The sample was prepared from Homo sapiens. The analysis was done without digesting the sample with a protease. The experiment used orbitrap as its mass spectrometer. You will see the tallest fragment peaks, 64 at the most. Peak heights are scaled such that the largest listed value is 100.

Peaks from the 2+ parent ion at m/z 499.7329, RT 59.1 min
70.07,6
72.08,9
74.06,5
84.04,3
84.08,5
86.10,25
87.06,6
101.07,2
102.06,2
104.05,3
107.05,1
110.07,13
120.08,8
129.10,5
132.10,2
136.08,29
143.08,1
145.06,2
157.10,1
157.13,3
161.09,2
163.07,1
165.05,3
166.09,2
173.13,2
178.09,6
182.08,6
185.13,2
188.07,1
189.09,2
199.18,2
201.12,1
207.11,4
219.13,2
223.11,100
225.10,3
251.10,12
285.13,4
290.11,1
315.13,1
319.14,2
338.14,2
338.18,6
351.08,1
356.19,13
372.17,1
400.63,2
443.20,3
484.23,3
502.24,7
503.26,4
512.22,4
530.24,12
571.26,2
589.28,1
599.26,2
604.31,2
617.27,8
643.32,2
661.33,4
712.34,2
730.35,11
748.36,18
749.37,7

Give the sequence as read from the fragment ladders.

Precursor m/z = 499.7329, charge = 2+, neutral mass = 997.451 Da.

y ladder from the C-terminus, baseline water + proton = 19.018:
y1 132.10: +113.08 = L/I
y2 219.13: +87.03 = S
y3 356.19: +137.06 = H
y4 503.26: +147.07 = F
y5 604.31: +101.05 = T
y6 661.33: +57.02 = G
y7 748.36: +87.03 = S
Subtracting the last y ion from MH+: 250.10 = possibly S + Y (order not shown)

The b series goes from the N-terminus, and its starting value is a proton (1.007):
b2 251.10: +250.09 = possibly C + F, or S + Y (order not shown)
b3 338.14: +87.04 = S

That gives <gap 250.09>SGTFHSL; these steps do not settle the rest. Any L could be I.

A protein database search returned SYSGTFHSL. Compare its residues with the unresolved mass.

The gap of 250.09 is SY, calculated 250.095.
The whole peptide comes to 997.451 Da, against 997.451 measured.

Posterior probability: 0.99
What each peak is: {"imm(T)": 74.06, "imm(L/I)": 86.10, "imm(H)": 110.07, "imm(F)": 120.08, "y1": 132.10, "imm(Y)": 136.08, "internal SG": 145.06, "y2-H2O": 201.12, "y2": 219.13, "a2": 223.11, "internal HS": 225.10, "b2": 251.10, "internal FH": 285.13, "b3": 338.14, "y3-H2O": 338.18, "y3": 356.19, "internal GTFH": 443.20, "y4": 503.26, "y5": 604.31, "y6-H2O": 643.32, "y6": 661.33, "y7-H2O": 730.35, "y7": 748.36}